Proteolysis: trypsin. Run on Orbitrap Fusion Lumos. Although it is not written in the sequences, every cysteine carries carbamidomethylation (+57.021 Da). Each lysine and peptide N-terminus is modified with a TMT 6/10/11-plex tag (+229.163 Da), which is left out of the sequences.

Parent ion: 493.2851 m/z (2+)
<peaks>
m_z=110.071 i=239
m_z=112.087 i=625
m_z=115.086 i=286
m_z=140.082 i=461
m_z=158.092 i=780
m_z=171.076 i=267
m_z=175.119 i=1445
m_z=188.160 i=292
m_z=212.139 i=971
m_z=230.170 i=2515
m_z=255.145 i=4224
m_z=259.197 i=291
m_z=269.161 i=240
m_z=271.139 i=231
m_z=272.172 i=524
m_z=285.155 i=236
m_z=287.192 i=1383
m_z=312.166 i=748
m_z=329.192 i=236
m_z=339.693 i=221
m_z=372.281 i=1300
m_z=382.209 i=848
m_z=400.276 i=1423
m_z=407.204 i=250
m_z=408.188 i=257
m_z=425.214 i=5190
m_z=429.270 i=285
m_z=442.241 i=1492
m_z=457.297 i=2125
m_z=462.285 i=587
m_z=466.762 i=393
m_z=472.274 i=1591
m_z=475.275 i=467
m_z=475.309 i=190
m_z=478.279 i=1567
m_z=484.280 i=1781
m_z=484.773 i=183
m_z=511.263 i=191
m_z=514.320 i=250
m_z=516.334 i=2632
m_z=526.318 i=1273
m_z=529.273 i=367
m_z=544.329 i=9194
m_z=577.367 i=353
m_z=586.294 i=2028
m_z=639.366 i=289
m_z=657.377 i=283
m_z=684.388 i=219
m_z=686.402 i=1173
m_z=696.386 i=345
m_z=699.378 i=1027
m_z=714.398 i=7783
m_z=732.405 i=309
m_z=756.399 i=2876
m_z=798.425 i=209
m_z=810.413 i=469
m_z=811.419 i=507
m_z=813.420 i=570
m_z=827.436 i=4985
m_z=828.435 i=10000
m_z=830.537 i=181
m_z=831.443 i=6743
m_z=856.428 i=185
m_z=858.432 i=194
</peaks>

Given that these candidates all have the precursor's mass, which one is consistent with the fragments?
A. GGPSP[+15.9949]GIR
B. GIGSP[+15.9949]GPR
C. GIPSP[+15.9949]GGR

B, i.e. GIGSP[+15.9949]GPR. In terms of matched b and y ions, the counts are 3 for A, 13 for B and 5 for C.

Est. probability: 90%
Ions assigned: 175.119 (y1+), 272.172 (y2+), 329.192 (y3+), 442.241 (y4+), 529.273 (y5+), 586.294 (y6+), 699.378 (y7+), 287.192 (b1+), 400.276 (b2+), 457.297 (b3+), 544.329 (b4+), 657.377 (b5+), 714.398 (b6+), 158.092 (y1-NH3+), 255.145 (y2-NH3+), 312.166 (y3-NH3+), 425.214 (y4-NH3+), 511.263 (y5-H2O+), 526.318 (b4-H2O+), 639.366 (b5-H2O+), 696.386 (b6-H2O+), 259.197 (a1+), 372.281 (a2+), 516.334 (a4+), 686.402 (a6+), 484.280 (parent-H2O++), 484.773 (parent-NH3++), 171.076 (internal P[+15.9949]G), 112.087 (R-NH3 immonium), 230.170 (whole tag)